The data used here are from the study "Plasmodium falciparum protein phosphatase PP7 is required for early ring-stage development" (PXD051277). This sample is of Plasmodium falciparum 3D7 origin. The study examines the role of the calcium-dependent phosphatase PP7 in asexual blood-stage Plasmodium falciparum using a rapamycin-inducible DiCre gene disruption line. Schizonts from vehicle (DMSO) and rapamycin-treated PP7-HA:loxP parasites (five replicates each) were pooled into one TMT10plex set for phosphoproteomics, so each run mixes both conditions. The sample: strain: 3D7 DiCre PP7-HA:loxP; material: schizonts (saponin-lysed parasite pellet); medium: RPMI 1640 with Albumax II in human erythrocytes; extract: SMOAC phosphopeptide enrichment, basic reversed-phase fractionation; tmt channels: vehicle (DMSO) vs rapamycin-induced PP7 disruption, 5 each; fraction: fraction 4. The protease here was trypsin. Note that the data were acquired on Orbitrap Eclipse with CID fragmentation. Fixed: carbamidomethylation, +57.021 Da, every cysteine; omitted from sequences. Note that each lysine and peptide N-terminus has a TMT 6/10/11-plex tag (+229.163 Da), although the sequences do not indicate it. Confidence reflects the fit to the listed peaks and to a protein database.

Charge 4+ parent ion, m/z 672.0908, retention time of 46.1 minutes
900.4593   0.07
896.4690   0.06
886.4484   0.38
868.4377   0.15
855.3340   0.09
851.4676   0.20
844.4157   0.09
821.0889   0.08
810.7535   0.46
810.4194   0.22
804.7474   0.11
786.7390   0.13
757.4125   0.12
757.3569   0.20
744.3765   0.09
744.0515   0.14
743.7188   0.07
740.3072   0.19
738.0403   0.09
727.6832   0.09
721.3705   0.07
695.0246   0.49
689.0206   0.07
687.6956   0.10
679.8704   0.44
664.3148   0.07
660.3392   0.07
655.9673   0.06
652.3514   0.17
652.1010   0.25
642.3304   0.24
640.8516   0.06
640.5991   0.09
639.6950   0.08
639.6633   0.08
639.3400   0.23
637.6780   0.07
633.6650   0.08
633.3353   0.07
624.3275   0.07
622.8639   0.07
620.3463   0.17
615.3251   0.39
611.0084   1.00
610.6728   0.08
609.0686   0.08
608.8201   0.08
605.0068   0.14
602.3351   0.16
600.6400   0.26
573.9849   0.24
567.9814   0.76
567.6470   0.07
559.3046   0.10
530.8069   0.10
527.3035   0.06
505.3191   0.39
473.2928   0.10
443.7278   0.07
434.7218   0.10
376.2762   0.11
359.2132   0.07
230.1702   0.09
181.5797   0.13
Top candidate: EVS[Phospho]DDKDKDEHDEK
Certainty: secure, 99%
Formula: C99[13C]16H186N23[15N]4O43P; Calculated monoisotopic mass: 2684.3354 Da; Explained intensity: 50%; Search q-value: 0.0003; From protein: Polyadenylate-binding protein-interacting protein 1, putative (PF3D7_1107300, Q8IIS9); Position in protein: 319-332; Organism: Plasmodium falciparum; Neutral mass: 2684.334 Da; Order not fixed by the main ion series: V2-S3, K6-D7, K8-D9
Fragment annotation: [(230.1702, "intact tag"), (359.2132, "b1"), (376.2762, "y1"), (434.7218, "y5-H2O++"), (443.7278, "y5++"), (473.2928, "internal-DK"), (505.3191, "y2"), (527.3035, "b3-H3PO4"), (600.6400, "b9+++"), (602.3351, "y3-H2O"), (611.0084, "y9+++"), (615.3251, "b7-H3PO4++"), (620.3463, "y3"), (642.3304, "b4-H3PO4"), (664.3148, "b7++"), (679.8704, "y7++"), (687.6956, "y11+++"), (727.6832, "b12+++"), (740.3072, "b4"), (757.3569, "b5-H3PO4"), (757.4125, "y4"), (851.4676, "b9-H3PO4++"), (855.3340, "b5"), (868.4377, "y5-H2O"), (886.4484, "y5"), (900.4593, "b9++")]